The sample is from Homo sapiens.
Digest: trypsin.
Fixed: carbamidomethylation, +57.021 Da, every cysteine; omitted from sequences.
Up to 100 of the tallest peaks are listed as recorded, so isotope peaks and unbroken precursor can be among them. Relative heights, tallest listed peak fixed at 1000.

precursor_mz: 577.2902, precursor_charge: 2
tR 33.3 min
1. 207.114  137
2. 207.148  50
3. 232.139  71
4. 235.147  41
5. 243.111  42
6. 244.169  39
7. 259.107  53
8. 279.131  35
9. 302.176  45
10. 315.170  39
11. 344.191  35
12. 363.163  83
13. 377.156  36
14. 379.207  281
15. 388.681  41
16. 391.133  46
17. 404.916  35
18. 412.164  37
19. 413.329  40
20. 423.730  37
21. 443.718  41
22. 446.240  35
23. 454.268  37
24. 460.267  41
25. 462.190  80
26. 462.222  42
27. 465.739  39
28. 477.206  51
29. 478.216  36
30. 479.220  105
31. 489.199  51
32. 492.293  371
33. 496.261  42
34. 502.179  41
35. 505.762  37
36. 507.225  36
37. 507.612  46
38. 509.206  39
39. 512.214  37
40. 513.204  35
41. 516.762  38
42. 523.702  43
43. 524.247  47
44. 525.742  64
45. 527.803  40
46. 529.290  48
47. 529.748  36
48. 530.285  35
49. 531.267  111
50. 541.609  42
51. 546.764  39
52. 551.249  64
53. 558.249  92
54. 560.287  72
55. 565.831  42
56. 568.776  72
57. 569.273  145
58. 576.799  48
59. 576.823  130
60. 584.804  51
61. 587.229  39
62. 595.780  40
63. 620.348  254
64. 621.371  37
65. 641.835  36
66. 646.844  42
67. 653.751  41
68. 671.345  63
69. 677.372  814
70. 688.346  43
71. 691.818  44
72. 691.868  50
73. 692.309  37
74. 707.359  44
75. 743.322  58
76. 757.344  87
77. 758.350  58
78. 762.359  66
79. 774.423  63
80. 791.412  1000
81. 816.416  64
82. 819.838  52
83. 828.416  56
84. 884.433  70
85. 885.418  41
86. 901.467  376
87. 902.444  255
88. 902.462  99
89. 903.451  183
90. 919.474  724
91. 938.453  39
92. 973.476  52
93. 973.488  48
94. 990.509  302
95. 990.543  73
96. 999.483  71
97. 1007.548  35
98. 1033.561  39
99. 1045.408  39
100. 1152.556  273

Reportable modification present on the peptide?
None.

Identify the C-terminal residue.
Arginine (R)

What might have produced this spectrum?
YAQNGQLFGR - 0.99

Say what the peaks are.
a2 207.114, y2 232.139, b3 363.163, y3 379.207, int(GQLF) 446.240, b4 477.206, y4 492.293, parent-NH3++ 568.776, y5 620.348, y6 677.372, b7-H2O 757.344, b7-H2O isotope 758.350, y7 791.412, y8-NH3 902.444, y8-NH3 isotope 903.451, y8 919.474, y9-NH3 973.488, y9 990.509